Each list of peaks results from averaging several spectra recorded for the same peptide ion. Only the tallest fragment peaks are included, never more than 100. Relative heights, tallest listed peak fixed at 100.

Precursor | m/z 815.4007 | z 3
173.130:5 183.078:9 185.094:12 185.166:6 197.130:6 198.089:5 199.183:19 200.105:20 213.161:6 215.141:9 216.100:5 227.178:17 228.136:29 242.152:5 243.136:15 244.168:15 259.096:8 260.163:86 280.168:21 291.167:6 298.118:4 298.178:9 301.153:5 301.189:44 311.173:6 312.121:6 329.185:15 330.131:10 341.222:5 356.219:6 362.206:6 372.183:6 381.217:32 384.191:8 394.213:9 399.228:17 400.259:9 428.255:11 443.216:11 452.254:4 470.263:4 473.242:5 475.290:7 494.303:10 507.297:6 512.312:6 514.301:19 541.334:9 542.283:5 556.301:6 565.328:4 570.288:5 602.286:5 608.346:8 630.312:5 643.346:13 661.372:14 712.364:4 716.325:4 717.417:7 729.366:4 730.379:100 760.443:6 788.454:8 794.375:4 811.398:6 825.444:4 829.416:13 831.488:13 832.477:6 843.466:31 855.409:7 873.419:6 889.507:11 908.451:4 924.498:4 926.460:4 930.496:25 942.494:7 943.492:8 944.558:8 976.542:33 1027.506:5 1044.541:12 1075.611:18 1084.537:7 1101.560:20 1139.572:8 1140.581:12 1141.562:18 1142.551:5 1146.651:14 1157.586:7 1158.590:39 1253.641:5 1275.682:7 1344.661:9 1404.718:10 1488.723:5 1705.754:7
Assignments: y2 (244.17); y3 (301.19); y4 (400.26); y5 (514.30); y6 (643.35); y7 (730.38); y8 (843.47); y9 (930.50); y10 (1044.54); y11 (1101.56); y12 (1158.59); y13 (1344.66); y15 (1488.72); y17 (1705.75); y7-H2O (712.36); y8-H2O (825.44); y10-NH3 (1027.51); y11-NH3 (1084.54); y11-H2O²⁺ (542.28); y12-H2O (1140.58); y12-NH3 (1141.56); b6-H2O (608.35); internal PSL-H2O (280.17); internal PSL (298.18); internal LT(+43.01)LG (428.26); y12-NH3 iso1 (1142.55)
Possible identities:
* LAPSLT(+43.01)LGC(+57.02)GSWGGNSISENVGPK: 99%
Modifications: carbamylation on T6 and carbamidomethylation on C9 | Formula: C104H166N30O36S | Backbone bonds with an ion: 14 of 23 | Residues the ladder does not order: L1-L7, G8-C9, G10-S11, P23-K24

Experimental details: Material from Escherichia coli was analysed. MS2 fragmentation method: HCD.